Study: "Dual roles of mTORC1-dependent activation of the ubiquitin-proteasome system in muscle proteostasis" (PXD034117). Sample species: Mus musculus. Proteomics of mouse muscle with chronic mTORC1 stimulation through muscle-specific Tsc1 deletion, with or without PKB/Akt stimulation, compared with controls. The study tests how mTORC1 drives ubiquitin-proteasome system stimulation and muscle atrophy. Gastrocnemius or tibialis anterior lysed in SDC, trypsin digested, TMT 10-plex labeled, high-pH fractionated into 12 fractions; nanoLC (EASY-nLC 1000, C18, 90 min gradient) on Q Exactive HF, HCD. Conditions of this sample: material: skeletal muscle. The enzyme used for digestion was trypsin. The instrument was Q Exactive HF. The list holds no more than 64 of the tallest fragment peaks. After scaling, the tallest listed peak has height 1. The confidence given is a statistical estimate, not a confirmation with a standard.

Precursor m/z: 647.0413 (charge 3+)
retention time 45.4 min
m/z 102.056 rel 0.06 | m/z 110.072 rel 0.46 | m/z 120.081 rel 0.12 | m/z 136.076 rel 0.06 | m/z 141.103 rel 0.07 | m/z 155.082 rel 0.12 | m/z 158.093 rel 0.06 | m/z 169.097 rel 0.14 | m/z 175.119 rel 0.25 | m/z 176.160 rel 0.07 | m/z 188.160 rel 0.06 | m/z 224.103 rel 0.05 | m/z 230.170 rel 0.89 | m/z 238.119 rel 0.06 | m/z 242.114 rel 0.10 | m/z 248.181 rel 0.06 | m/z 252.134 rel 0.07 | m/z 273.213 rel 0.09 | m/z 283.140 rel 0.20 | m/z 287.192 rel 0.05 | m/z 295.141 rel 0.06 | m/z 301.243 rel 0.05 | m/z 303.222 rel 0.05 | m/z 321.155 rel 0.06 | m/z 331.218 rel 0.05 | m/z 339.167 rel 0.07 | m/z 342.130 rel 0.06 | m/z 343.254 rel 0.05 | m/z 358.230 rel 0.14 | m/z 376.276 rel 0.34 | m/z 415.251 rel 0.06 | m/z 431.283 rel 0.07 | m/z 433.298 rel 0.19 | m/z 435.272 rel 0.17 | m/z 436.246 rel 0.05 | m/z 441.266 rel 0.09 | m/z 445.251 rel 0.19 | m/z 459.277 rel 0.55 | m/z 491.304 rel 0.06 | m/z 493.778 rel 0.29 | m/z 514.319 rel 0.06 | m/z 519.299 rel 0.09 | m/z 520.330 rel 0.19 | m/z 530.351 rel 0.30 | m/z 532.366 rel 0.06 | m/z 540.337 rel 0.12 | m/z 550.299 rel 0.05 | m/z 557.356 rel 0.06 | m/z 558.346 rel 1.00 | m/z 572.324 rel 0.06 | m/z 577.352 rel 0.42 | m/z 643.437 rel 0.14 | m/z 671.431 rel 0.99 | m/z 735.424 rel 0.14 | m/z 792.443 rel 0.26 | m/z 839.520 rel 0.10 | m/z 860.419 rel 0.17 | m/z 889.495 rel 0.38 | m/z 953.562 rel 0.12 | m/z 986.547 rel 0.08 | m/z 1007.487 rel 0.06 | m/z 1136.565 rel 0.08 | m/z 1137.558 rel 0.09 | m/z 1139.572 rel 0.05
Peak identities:
y1 376.276
y2 433.298
y3 520.330
y4 577.352
y6 735.424
y7 792.443
y8 889.495
y8++ 445.251
y9 986.547
y9++ 493.778
b1 287.192
b2 358.230
b3 459.277
b4 558.346
b5 671.431
b7 839.520
b8 953.562
y8-H2O++ 436.246
b3-H2O 441.266
b4-H2O 540.337
a3 431.283
a4 530.351
a5 643.437
PA-CO internal 141.103
PG internal 155.082
PA internal 169.097
PGS-H2O internal 224.103
PGS internal 242.114
PPG internal 252.134
PAN internal 283.140
PPGS internal 339.167
whole tag 230.170
Best hit: (tmt)-GATVLPANPPGSAGSGK(tmt)
Match probability: 99%
Formula: C79[13C]8H145N21[15N]2O26; Theoretical neutral mass: 1938.0940 Da; Protein match: Oxysterol-binding protein 1 (Osbp, Q3B7Z2); Measured neutral mass: 1938.102 Da; Residues the ladder does not order: P6-A7, S12-A13
Probably mixed in: (tmt)-TSTPEDFIR [z=2] - y1 175.119, y3 435.272, b3 519.299, y4 550.299, b6 860.419, b7 1007.487